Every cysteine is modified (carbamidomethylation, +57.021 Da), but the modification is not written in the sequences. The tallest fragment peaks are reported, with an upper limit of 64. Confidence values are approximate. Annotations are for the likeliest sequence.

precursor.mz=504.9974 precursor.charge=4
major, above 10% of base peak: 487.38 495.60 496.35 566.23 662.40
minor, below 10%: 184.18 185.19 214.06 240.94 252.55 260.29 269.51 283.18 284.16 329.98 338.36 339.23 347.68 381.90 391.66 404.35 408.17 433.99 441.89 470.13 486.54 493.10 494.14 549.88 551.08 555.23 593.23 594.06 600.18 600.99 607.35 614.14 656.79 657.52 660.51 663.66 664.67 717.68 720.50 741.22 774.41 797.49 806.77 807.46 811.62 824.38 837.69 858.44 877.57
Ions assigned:
ion	m/z
y4	487.38
y5	600.18
y11(2+)	662.40
b5	566.23
Candidates, best first: {"AHDEIQPFNHLDLNSMK[Label:13C(6)15N(2)]": "medium"}
Neutral mass: 2015.960 Da

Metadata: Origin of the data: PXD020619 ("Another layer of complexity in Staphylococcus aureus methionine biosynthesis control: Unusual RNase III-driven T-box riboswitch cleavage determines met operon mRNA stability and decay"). Sample: Staphylococcus aureus subsp. aureus str. Newman. Conditions of this sample: strain: Newman; material: cells; medium: chemically defined medium without methionine; treatment: methionine addition after methionine deprivation; dose: 10 mM methionine. The digest was prepared with trypsin. Low-resolution MS/MS; allow 0.5 m/z on fragment masses.